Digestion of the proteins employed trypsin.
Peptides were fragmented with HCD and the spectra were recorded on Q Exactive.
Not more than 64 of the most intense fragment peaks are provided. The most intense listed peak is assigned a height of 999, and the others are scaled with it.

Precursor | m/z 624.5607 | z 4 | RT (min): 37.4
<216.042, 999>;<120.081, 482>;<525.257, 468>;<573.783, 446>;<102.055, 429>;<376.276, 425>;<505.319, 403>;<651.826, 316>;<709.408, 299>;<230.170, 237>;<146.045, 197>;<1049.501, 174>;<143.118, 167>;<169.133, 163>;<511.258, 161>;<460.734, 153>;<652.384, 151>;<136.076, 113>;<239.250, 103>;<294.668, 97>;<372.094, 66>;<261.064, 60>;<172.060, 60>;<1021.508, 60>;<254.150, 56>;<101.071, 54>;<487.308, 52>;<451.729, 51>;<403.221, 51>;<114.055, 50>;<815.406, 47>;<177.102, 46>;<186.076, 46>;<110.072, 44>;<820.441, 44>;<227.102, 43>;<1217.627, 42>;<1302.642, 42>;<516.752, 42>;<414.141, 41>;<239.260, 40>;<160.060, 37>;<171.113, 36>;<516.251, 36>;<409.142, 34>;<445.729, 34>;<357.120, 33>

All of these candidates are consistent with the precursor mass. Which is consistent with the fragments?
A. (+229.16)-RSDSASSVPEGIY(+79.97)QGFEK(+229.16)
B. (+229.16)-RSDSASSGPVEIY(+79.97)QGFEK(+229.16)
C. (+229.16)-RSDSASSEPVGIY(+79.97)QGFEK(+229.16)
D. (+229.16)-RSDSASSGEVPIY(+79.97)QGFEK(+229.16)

Answer: C, (+229.16)-RSDSASSEPVGIY(+79.97)QGFEK(+229.16). In terms of matched b and y ions, the counts are 8 for A, 8 for B, 11 for C and 8 for D.

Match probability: 0.99
What each peak is:
216.042: immonium Y(ph)
120.081: immonium F
525.257: b8²⁺
573.783: b9²⁺
102.055: immonium E
376.276: y1
505.319: y2
651.826: b11²⁺
709.408: y4
230.170: whole tag
1049.501: b8
143.118: internal-GI-CO
460.734: b7²⁺
652.384: y3
136.076: immonium Y
294.668: b3²⁺
372.094: internal-Y(+79.97)Q
1021.508: a8
254.150: internal-PVG
101.071: immonium Q
487.308: y2-H2O
451.729: b7-H2O²⁺
820.441: y5-NH3
227.102: internal-EP
1302.642: b11
516.752: b8-H2O²⁺ isotope
414.141: internal-GIY(+79.97)
171.113: internal-GI
516.251: b8-H2O²⁺
357.120: internal-IY(+79.97)